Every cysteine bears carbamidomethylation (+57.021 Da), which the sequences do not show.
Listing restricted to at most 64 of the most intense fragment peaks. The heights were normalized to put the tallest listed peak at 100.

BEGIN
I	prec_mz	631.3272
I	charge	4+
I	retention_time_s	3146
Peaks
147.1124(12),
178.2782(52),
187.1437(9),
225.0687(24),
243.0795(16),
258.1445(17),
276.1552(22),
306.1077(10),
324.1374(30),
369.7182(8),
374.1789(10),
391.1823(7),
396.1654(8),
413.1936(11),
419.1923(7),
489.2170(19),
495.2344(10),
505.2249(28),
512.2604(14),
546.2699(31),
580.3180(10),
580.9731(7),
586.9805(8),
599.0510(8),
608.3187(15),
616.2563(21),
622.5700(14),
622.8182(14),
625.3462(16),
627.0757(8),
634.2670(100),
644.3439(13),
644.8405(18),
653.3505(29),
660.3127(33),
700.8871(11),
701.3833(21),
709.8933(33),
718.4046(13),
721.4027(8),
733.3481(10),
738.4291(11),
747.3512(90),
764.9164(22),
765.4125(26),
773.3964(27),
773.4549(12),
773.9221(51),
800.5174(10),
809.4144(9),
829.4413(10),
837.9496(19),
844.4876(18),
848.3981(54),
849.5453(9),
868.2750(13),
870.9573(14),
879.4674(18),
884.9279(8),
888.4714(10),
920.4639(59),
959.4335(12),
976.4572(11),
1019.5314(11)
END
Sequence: QFHVLLSTIHELQQTLENDEK - firm
PTMs: none
Formula: C111H176N30O37
Calculated mass: 2521.2813 Da
Precursor mass error: -0.6 ppm
Backbone bonds with an ion: 15 of 20
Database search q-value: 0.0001
Source protein: THO complex subunit 7 (THOC7, Q6I9Y2)
Organism: Homo sapiens
Peak annotations:
ion	m/z
y1	147.1124
y2-H2O	258.1445
y2	276.1552
b6++	369.7182
y6++	374.1789
y3	391.1823
b3-NH3	396.1654
b3	413.1936
y12+++	495.2344
y4	505.2249
b4	512.2604
b10-NH3++	580.3180
b5-NH3	608.3187
y5-H2O	616.2563
b5	625.3462
prec-NH3++++	627.0757
y5	634.2670
b11-H2O++	644.3439
b11-NH3++	644.8405
b11++	653.3505
b12-H2O++	700.8871
b12-NH3++	701.3833
b12++	709.8933
b6-NH3	721.4027
y12-H2O++	733.3481
b6	738.4291
y6	747.3512
b13-H2O++	764.9164
b13-NH3++	765.4125
b13++	773.9221
b14-NH3++	829.4413
b14++	837.9496
y7	848.3981
b15-H2O++	879.4674
b15++	888.4714
y8-NH3	959.4335
y8	976.4572

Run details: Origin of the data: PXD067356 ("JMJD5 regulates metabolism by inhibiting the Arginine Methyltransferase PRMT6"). Species in the dataset: Homo sapiens and Mus musculus. Conditions of this sample: genotype: JMJD5 wild type. Digestion: trypsin. Spectra were acquired by HCD fragmentation; the instrument was Orbitrap Fusion Lumos.